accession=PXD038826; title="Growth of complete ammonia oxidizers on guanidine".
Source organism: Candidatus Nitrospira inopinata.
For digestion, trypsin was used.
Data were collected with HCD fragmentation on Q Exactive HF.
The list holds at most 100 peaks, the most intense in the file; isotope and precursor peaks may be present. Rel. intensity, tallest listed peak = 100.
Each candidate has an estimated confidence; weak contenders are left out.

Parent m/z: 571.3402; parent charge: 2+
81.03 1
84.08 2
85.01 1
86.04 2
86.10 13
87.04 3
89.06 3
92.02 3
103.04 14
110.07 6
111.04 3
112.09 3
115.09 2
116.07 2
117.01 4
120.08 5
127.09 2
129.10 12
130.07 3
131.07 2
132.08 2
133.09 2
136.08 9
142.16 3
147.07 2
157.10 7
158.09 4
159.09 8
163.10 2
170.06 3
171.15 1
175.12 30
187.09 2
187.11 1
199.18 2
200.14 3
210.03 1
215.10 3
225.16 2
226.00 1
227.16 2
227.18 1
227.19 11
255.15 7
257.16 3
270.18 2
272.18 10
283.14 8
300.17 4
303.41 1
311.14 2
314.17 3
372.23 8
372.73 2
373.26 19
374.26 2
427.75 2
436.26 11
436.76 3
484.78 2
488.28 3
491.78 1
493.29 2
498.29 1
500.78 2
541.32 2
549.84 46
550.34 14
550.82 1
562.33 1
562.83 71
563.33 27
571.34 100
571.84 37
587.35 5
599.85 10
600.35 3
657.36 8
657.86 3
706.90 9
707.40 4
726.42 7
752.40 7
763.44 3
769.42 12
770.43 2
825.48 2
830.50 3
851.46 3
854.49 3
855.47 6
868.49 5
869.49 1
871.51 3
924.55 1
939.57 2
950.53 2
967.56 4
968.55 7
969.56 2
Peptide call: (+43.01)-ILERVDVVR [good, 85%]
Mods: carbamylation on the N-terminus; Elemental formula: C49H88N16O15; Calculated mass: 1140.6615 Da; Intensity explained: 60%; Cleavages seen: 8 of 8; Protein: Uncharacterized protein (NITINOP_0053, A0A0S4KRL7); Location: 176-184; Measured neutral mass: 1140.666 Da
Fragment matches:
86.10 → imm(L/I)
112.09 → imm(R-NH3)
129.10 → a(1)
157.10 → b(1)
158.09 → y(1)-NH3
175.12 → y(1)
187.11 → int VD-CO
215.10 → int VD
257.16 → y(2)-NH3
270.18 → b(2)
314.17 → int VDV
372.23 → y(6)^2
372.73 → y(6)^2 13C
373.26 → y(3)
374.26 → y(3) 13C
427.75 → y(7)-H2O^2
484.78 → y(8)-NH3^2
488.28 → y(4)
493.29 → y(8)^2
562.33 → prec-H2O^2
562.83 → prec-NH3^2
563.33 → prec-NH3^2 13C
571.34 → prec^2
571.84 → prec^2 13C
587.35 → y(5)
726.42 → y(6)-NH3
752.40 → b(6)-NH3
769.42 → b(6)
770.43 → b(6) 13C
851.46 → b(7)-NH3
854.49 → y(7)-H2O
855.47 → y(7)-NH3
868.49 → b(7)
869.49 → b(7) 13C
939.57 → a(8)
950.53 → b(8)-NH3
967.56 → b(8)
968.55 → y(8)-NH3
969.56 → y(8)-NH3 13C